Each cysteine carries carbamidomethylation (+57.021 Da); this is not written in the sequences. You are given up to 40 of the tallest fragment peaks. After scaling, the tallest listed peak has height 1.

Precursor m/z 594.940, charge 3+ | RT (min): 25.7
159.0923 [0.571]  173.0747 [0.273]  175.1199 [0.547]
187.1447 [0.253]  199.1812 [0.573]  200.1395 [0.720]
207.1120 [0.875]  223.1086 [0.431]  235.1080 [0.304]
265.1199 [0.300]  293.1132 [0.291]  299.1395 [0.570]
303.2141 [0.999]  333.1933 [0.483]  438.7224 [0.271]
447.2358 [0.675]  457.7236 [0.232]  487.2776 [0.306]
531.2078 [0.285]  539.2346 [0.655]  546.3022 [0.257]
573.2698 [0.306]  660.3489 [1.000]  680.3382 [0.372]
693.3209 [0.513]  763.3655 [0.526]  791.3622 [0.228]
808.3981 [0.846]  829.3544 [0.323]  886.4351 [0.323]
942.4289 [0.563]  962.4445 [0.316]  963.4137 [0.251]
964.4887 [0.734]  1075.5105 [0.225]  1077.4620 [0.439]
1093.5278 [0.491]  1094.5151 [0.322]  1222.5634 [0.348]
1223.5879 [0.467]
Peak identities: 175.12 [y(1)], 303.21 [y(2)], 680.34 [y(5)], 808.40 [y(6)], 964.49 [y(8)], 1093.53 [y(9)], 1222.56 [y(10)], 693.32 [y(11)^2], 235.11 [b(2)], 791.36 [y(6)-NH3], 1075.51 [y(9)-H2O], 207.11 [a(2)]
Candidate sequences:
1. FSYYEEGVQFDDKR [99%]
Modifications: none; Monoisotopic mass: 1781.7897 Da; Intensity explained: 35%; Backbone bonds with an ion: 9 of 13; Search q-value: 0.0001; Measured neutral mass: 1781.798 Da

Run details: Experimental condition: organism: Plasmodium falciparum; strain: NF54; extract: streptavidin pull-down of biotinylated proteins; method: nanoLC-MS/MS Orbitrap Exploris 480 DDA positive mode. Peptides were produced with trypsin as the protease. Which fragmentation method? HCD.